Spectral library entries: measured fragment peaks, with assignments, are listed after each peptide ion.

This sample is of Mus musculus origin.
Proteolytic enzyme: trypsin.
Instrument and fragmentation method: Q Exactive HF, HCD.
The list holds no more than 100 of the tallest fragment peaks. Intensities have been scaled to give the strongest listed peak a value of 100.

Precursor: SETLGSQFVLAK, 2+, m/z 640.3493
101.071 11 immonium Q
102.055 8 immonium E
104.053 12
110.072 11
120.081 82 immonium F
126.055 5
129.066 5
129.102 30 y1-H2O
130.086 19 y1-NH3
134.993 4
136.076 10
147.113 34 y1
154.050 9
155.082 4
169.133 7
171.076 11
173.129 4
177.102 8
181.061 4
187.144 44 int. TL-CO
189.087 49 a2
191.118 5
197.129 5 int. TL-H2O
199.071 5 b2-H2O
199.181 4
201.124 5 y2-NH3
205.098 5
213.087 5
215.139 16 int. TL
216.099 4 int. SQ
216.433 26
217.082 85 b2
217.137 4
218.150 21 y2
227.067 6
244.166 5
245.077 13
258.145 8 int. LGS
272.125 4
273.117 4 int. GSQ
274.103 5
276.129 8
282.109 6
300.119 52 b3-H2O
301.306 5
318.129 47 b3
331.234 27 y3
358.106 8
377.205 9
385.209 10
413.204 8 b4-H2O
420.186 6 int. GSQF
430.303 12 y4
491.263 4
519.258 8
523.304 5 y10-H2O^2+
533.277 4
577.375 10 y5
587.314 3
602.319 5
604.341 5
610.019 5
614.330 5
616.305 4
632.340 9
633.369 12
633.704 10
648.021 4
659.834 13
671.709 7
672.042 6
696.370 5
703.376 6
705.367 11
705.705 8
715.380 6
716.374 28
719.720 4
723.378 4
729.060 28
729.393 32
729.723 9
738.392 5
752.744 22
753.075 24
753.407 11
772.915 11
792.460 17 y7
801.761 5
802.100 4
821.105 8
821.430 5
831.469 5 y8-H2O
838.431 5
849.482 100 y8
942.463 3
962.570 25 y9
1000.498 4
1055.548 4
1063.614 25 y10
Confidence in the match: secure

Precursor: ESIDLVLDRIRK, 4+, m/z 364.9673
100.987 2
110.072 8
112.087 3 immonium R-NH3
120.081 5
126.055 3
129.102 6 y1-H2O
130.065 5
130.086 5 y1-NH3
147.113 8 y1
159.091 4
169.098 4
170.059 3
171.077 4
171.154 2
173.130 8
183.150 4
185.164 6
189.124 3
201.105 59
201.124 9
203.102 8
211.143 3
214.647 6
218.150 8
222.656 10
229.097 17
229.120 8
243.134 3
250.168 3
251.150 5
266.150 10
282.180 5
284.163 8
286.705 13 y4^2+
288.169 3
294.145 9
301.188 5
301.319 23
312.154 12 b3-H2O
316.152 4 int. SID
327.707 6
328.199 3
336.711 64
342.167 4
344.215 5 y5^2+
347.181 24
353.220 3
354.223 4
381.179 8
386.247 25
391.753 9 y6-H2O^2+
392.245 18 y6-NH3^2+
400.698 3
400.758 100 y6^2+
418.980 3
427.182 23 b4-H2O
428.284 14
441.781 5 y7-NH3^2+
445.191 8 b4
450.292 42 y7^2+
499.322 21
500.326 28
502.235 3
506.831 4 y8^2+
507.335 4 y8^2+ M+1
564.349 5 y9^2+
629.277 6
670.400 4 y5-NH3
701.967 3
926.644 3
1118.680 3
1142.852 3
1391.202 3
Confidence in the match: secure

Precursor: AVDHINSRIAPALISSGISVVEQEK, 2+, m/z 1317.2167
126.055 5
129.102 6 y1-H2O
130.566 6
138.055 14
146.350 28
146.364 8
146.405 42
146.420 8
146.461 21
168.066 7
204.087 12
218.135 6
218.156 25
218.179 18
218.208 6
258.109 6 int. EQ
258.145 6 a3
301.291 10
301.343 23
386.204 16 y3-H2O
387.188 12 y3-NH3
404.213 21 y3
423.199 13 b4
508.291 8
515.246 13 y4-H2O
533.256 39 y4
536.281 15 b5
632.324 44 y5
650.328 7 b6
679.882 5 b13^2+
731.387 11 y6
736.423 9 b14^2+
818.424 36 y7
842.950 16 b17-H2O^2+
851.966 12 b17^2+
893.455 10 b8
908.503 13 b18^2+
943.013 15 b19-H2O^2+
952.021 9 b19^2+
952.519 12 b19^2+ M+1
978.546 5 a9
988.534 9 y9
992.550 24 y19^2+
1001.530 5
1002.056 8
1006.540 14 b9
1049.588 10 y20^2+
1051.083 20 b21^2+
1060.557 6 b10-NH3
1075.551 11 y10
1077.577 57 b10
1090.532 5
1102.094 8
1106.123 6 y21^2+
1106.609 7 b22-H2O^2+
1115.599 21 b22^2+
1116.115 17
1124.619 8
1162.596 35 y11
1165.649 6 y22-H2O^2+
1166.144 10 y22-NH3^2+
1166.631 5
1174.658 100 y22^2+
1179.638 15 b23^2+
1180.137 30 b23^2+ M+1
1230.149 5
1232.173 7 y23^2+
1232.652 8
1244.170 30 b24^2+
1246.684 5
1253.143 7
1253.664 13
1275.674 10 y12
1281.712 6 y24^2+
1286.122 9
1288.717 5
1289.172 6
1299.682 12
1308.206 50 precursor-H2O^2+
1308.701 96 precursor-NH3^2+
1310.182 5
1358.742 15 b13
1388.755 7 y13
1457.682 6
1471.831 32 b14
1530.877 5 a15
1556.835 25 y15
1558.860 14 b15
1627.897 9 y16
1645.886 5 b16
1788.062 6
1789.016 6
1815.996 15 b18
1817.974 5
1873.910 9
2002.123 10 b20
2003.100 10
2099.147 6
2101.162 7 b21
2230.172 6
Confidence in the match: secure

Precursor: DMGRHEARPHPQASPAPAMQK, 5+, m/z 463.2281
101.071 8 immonium Q
102.056 3 immonium E
104.053 4 immonium M
110.072 8 immonium H
115.086 3
129.102 17 y1-H2O
130.086 6 y1-NH3
136.075 4
141.102 15 int. PA-CO
147.114 13 y1
169.097 24 int. PA
175.090 3
209.093 3
216.711 46
216.737 9
219.080 5 a2
223.178 3
226.119 9 int. PQ
239.151 5
240.134 6 int. APA
256.129 3 int. ASP
257.161 11 y2-H2O
258.146 16 y2-NH3
260.107 10 int. MQ
275.172 12 y2
287.654 60 y5^2+
297.157 9 int. PQA
300.137 8 int. PAM
301.318 17
346.923 5
354.170 4
359.029 7
360.028 20
366.178 9
371.179 4
381.934 5
382.186 5
384.189 8 int. PQAS
384.930 4
385.700 3
388.932 4
389.192 4
389.432 5
393.439 7
393.691 4
399.772 7
402.877 6
406.211 28 y3
414.222 4
414.718 4
418.014 3
419.178 4
428.196 11 int. PAMQ
429.091 3
430.091 23
431.088 10
431.478 12
431.728 11
434.545 13
442.214 4
446.120 8
446.201 6
451.744 9
456.902 3
459.241 10 y4-H2O
459.491 5
471.558 65 b12^3+
477.249 42 y4
479.236 17
485.909 11
486.235 6
489.569 4
495.237 77 b13^3+
509.242 7
512.902 5
513.241 6
514.915 23
518.245 100
524.248 81 b14^3+
536.759 6
550.929 4
556.598 12 b15^3+
557.271 7 y5-NH3
574.301 74 y5
580.279 17 b16^3+
581.274 6
594.278 100 b10^2+
643.306 5
706.833 10 b12^2+
719.351 5
726.302 10 b6
728.358 8
742.352 9 b13^2+
770.861 4
771.368 4
771.872 7
776.865 40 b14-H2O^2+
785.866 29 b14^2+
869.932 4
870.410 4
Confidence in the match: secure

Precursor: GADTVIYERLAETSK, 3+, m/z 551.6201
101.071 90 a2
102.055 25 immonium E
110.072 18
120.081 15
129.066 61 b2
129.102 38 y1-H2O
130.086 29 y1-NH3
136.076 10 immonium Y
147.113 46 y1
155.118 6
159.076 10
159.092 37 y3-H2O^2+
173.128 88
183.112 28
185.165 25
187.072 9
189.087 9
199.072 8
200.139 22
201.123 100
213.160 9
215.140 6
217.081 16
217.989 12
218.017 27
228.134 13
229.118 32
234.145 19 y2
240.097 10
243.135 6
244.093 14 b3
249.160 7
258.109 9
260.197 10
269.105 14
270.144 22
288.156 7
296.196 6
298.140 23
301.335 12
327.130 14 b4-H2O
335.190 20 y3
339.168 9
341.180 7
345.140 10 b4
357.176 20
371.728 10
372.229 16
376.710 10
377.211 10
382.198 6
426.200 10 b5-H2O
432.226 7
450.212 9
464.237 7 y4
477.227 8
488.246 33
493.225 7
498.270 6
526.299 9
527.300 9
540.280 7 y9-NH3^2+
541.791 9
548.785 34 y9^2+
557.943 10
601.328 19
605.327 84 y10^2+
635.334 6
636.351 6
648.359 7 y6
654.861 27 y11^2+
655.362 28 y11^2+ M+1
678.347 8
687.676 6
703.385 8
705.382 22 y12^2+
730.372 28
742.449 17
743.449 39
751.408 23
752.413 55
753.890 17
762.896 35 y13^2+
834.432 9
863.436 7
864.440 11
875.466 10
881.458 7
882.448 11
901.516 22
916.457 9
933.490 7 y8
994.529 6
995.541 8
1081.556 14
1082.566 25
1096.558 19 y9
1190.606 6
1195.651 14
1209.654 14 y10
Confidence in the match: secure

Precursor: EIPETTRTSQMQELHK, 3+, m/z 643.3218
101.072 5 immonium Q
102.055 10 a1
110.072 26 immonium H
118.210 3
122.114 3
129.066 9
129.103 14 y1-H2O
130.086 9 y1-NH3
136.076 8
147.113 21 y1
156.077 5
162.223 3
183.113 8
186.088 4
197.128 21
199.107 15
201.088 6
201.124 10
215.139 95 a2
217.844 31
217.870 21
218.220 4
225.124 7 b2-H2O
227.103 19
229.083 4
243.134 15 b2
258.144 4
266.162 8 y2-H2O
276.158 4
284.172 14 y2
300.120 8
301.343 10
387.678 3
397.009 4
397.257 6 y3
398.203 3
416.213 13
429.161 7
433.953 3
443.192 5
452.195 4
459.703 3
486.707 17
495.689 4
522.223 5
525.260 6
525.753 9
526.255 14
541.272 5
543.290 6
550.609 4
551.284 3
556.614 24
556.944 27
562.614 100 y14^3+
600.291 4
612.314 5
627.346 5
629.834 5
630.323 3
631.292 11
632.307 4
637.302 5
645.289 7
667.344 4
679.841 5 y11^2+
682.374 4
687.301 6
702.343 5
715.354 6
721.367 8 y12-H2O^2+
721.858 12 y12-NH3^2+
722.351 5
730.368 51 y12^2+
756.354 6
759.364 9
770.369 16
779.366 12
785.881 9 y13-H2O^2+
786.385 10 y13-NH3^2+
794.890 35 y13^2+
834.414 10 y14-H2O^2+
834.910 17 y14-NH3^2+
843.232 6
843.417 90 y14^2+
858.435 7
915.428 4
972.402 4
1044.496 6
1061.453 18
1146.541 5
1174.533 13
1289.589 9
1402.671 11 b12
1404.638 4
Confidence in the match: secure